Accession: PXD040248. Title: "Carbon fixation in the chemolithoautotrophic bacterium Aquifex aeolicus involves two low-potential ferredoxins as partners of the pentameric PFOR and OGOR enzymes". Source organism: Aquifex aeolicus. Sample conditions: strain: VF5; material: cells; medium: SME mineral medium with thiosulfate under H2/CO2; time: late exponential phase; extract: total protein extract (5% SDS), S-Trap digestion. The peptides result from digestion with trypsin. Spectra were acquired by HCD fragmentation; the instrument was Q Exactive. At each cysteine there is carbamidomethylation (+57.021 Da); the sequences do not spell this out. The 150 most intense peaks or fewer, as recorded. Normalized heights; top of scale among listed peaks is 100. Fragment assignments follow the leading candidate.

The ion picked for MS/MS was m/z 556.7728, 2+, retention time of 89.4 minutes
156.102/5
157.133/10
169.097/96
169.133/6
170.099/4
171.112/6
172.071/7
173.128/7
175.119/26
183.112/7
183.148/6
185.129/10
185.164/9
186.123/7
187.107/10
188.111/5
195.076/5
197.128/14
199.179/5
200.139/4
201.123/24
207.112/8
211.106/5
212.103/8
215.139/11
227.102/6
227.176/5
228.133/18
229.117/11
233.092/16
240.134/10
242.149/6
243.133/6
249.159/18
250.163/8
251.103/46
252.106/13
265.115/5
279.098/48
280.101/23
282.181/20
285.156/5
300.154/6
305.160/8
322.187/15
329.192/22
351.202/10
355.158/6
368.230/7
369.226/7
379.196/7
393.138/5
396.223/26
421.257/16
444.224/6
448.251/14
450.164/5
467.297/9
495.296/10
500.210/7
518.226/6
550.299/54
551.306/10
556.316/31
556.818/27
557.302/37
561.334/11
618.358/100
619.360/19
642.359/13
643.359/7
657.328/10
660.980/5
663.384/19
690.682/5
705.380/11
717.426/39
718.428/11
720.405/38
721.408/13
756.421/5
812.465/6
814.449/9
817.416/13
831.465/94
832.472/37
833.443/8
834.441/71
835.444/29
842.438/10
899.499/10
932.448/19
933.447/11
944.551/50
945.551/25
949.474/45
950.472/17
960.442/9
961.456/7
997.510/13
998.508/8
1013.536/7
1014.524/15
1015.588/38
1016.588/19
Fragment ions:
| m/z | ion |
|---|---|
| 175.119 | y(1) |
| 322.187 | y(2) |
| 421.257 | y(3) |
| 550.299 | y(4) |
| 663.384 | y(5) |
| 720.405 | y(6) |
| 834.441 | y(7) |
| 949.474 | y(8) |
| 279.098 | b(2) |
| 393.138 | b(3) |
| 450.164 | b(4) |
| 305.160 | y(2)-NH3 |
| 817.416 | y(7)-NH3 |
| 932.448 | y(8)-NH3 |
| 251.103 | a(2) |
| 285.156 | int. NGI |
| 300.154 | int. GIE |
| 252.106 | a(2)+i |
| 551.306 | y(4)+i |
| 721.408 | y(6)+i |
| 835.444 | y(7)+i |
| 933.447 | y(8)-NH3+i |
| 950.472 | y(8)+i |
Proposed peptide: YDNGIEVFR (prob. 0.99)
Modifications: none
Precursor error: +1.1 ppm
Matched intensity: 30%
Protein match: Oxaloacetate decarboxylase alpha chain (oadA, O67544)
Protein's organism: Aquifex aeolicus
Precursor neutral mass: 1111.531 Da
Termini: one end was not made by the enzyme
Residues whose order the peaks leave open: none